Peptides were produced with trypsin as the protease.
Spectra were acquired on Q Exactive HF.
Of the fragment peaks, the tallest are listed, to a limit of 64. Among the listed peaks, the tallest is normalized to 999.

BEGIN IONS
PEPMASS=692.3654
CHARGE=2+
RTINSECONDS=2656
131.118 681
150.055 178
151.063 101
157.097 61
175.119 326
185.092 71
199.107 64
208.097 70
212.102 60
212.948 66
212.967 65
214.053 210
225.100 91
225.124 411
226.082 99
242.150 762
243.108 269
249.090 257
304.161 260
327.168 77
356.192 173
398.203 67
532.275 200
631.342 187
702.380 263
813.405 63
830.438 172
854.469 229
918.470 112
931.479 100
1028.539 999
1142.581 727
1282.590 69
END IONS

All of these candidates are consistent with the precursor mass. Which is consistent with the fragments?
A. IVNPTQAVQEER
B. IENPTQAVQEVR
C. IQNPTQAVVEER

C fits best. Matched b and y fragment ions: 2 for A, 1 for B and 11 for C.

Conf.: high
Peak assignments: [(175.119, "y(1)"), (199.107, "int PT"), (212.102, "int NP"), (225.124, "b(2)-NH3"), (242.150, "b(2)"), (243.108, "int QN"), (304.161, "y(2)"), (327.168, "int PTQ"), (356.192, "b(3)"), (398.203, "int PTQA"), (532.275, "y(4)"), (631.342, "y(5)"), (702.380, "y(6)"), (813.405, "y(7)-NH3"), (830.438, "y(7)"), (931.479, "y(8)"), (1028.539, "y(9)"), (1142.581, "y(10)")]